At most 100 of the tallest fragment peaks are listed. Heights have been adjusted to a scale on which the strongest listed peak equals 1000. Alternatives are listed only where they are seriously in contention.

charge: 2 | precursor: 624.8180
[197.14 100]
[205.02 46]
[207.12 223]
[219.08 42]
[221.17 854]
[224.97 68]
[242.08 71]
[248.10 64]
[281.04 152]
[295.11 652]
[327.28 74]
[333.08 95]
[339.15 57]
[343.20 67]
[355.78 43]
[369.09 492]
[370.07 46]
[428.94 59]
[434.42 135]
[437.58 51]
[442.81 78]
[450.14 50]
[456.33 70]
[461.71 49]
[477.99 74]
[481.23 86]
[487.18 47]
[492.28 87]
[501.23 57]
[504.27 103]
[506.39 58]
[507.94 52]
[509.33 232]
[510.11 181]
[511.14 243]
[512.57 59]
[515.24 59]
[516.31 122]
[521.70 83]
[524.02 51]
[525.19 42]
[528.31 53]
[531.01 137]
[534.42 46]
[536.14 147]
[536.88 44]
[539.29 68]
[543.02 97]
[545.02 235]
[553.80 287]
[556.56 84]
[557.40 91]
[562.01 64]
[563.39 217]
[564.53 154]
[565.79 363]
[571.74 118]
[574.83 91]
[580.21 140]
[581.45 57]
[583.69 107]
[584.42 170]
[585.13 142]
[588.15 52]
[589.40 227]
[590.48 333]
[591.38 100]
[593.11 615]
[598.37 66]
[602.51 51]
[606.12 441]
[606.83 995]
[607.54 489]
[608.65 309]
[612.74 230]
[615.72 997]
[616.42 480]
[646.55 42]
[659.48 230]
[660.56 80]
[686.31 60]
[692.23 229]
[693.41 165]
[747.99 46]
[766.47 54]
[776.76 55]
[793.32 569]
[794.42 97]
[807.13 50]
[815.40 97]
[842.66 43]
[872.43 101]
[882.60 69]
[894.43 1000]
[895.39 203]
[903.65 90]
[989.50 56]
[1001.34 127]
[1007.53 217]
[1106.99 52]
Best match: AAVITTEEGETK, probability 99%
Elemental formula: C52H89N13O22
Monoisotopic mass: 1247.6245 Da
Error: -2.5 ppm
Peptide ends: one end was not made by the enzyme
Order taken from the database: T11-K12
Fragment assignments: {"242.08": "b3", "248.10": "y2", "327.28": "a4", "434.42": "y4", "456.33": "b5", "504.27": "y9^2+", "539.29": "b6-18", "553.80": "y10^2+", "557.40": "b6", "563.39": "y5", "589.40": "y11^2+", "615.72": "precursor-18^2+", "686.31": "b7", "692.23": "y6", "793.32": "y7", "794.42": "y7 13C", "815.40": "b8", "872.43": "b9", "894.43": "y8", "895.39": "y8 13C", "989.50": "y9-18", "1001.34": "b10", "1007.53": "y9"}

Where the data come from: Sample: Methanomassiliicoccus luminyensis B10. Digestion protease: trypsin. Data were collected with CID fragmentation on LTQ Orbitrap. Fragment m/z values are accurate only to about 0.5.